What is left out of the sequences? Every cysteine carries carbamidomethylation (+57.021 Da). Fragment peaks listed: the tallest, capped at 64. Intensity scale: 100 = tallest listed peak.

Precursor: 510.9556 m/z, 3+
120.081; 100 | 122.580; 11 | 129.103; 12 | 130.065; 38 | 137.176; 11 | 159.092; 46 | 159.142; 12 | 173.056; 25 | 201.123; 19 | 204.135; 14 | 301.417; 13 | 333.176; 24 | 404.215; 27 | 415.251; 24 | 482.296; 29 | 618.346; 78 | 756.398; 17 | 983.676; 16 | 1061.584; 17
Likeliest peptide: APITVANFVTLAEGK [probable, 90%]
Modifications: none
Formula: C70H115N17O21
Precursor neutral mass: 1529.845 Da
Order taken from the database: A1-V5, A6-V9, T10-L11, G14-K15
Matched peaks: 120.081 = imm F, 618.346 = y6, 482.296 = b5, 404.215 = y4, 333.176 = y3, 201.123 = int. TV, 204.135 = y2, 129.103 = y1-H2O

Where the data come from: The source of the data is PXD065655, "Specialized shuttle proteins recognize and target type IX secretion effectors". Sample source (organism): Flavobacterium johnsoniae. Experimental condition: strain: CJ1827 (streptomycin-resistant derivative of ATCC 17061); material: cell lysate; medium: Casitone Yeast Extract (CYE); extract: anti-GFP co-immunoprecipitation after DSSO cross-linking. Digestion was done with trypsin. The peptides were measured on Q Exactive Plus. Fragment peaks have been charge-reduced to 1+ wherever their charge could be determined.